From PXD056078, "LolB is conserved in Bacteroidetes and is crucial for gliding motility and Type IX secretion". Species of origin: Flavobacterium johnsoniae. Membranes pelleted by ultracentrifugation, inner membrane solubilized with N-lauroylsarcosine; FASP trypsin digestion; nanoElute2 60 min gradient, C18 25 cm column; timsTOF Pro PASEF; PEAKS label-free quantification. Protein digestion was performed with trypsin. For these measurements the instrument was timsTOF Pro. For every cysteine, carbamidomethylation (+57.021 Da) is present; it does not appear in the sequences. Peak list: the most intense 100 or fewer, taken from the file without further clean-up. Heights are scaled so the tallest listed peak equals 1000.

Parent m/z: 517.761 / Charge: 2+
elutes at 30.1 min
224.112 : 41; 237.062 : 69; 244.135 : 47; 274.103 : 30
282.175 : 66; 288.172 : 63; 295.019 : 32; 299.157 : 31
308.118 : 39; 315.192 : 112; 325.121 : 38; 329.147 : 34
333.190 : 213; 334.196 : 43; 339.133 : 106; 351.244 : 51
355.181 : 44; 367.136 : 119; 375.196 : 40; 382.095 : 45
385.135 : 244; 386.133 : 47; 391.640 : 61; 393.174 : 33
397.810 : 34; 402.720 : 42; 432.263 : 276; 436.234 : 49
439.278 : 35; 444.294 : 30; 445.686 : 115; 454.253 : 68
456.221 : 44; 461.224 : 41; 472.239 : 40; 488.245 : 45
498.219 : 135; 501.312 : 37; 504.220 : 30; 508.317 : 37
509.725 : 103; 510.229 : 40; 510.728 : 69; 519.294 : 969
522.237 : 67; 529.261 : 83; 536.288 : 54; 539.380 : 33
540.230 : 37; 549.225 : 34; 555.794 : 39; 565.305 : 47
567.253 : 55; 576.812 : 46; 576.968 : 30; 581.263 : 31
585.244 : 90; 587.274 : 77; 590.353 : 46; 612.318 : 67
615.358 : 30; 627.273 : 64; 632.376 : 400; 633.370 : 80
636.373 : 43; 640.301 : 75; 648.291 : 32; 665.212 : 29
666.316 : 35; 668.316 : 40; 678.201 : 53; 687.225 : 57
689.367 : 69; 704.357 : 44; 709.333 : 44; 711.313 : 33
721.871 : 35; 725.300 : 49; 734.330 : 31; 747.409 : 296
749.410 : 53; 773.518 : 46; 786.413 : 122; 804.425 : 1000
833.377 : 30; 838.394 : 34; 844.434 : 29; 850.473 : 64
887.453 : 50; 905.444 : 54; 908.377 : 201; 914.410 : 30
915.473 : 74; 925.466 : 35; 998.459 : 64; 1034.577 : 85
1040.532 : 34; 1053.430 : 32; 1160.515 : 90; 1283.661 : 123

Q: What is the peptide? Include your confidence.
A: {"ETGDLSVWK": "secure"}

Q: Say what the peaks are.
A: 333.190: y2, 432.263: y3, 632.376: y5, 747.409: y6, 804.425: y7, 402.720: y7^2, 615.358: y5-NH3, 786.413: y7-H2O, 887.453: y8-H2O, 385.135: b4-H2O, 498.219: b5-H2O, 585.244: b6-H2O, 274.103: int TGD, 334.196: y2 isotope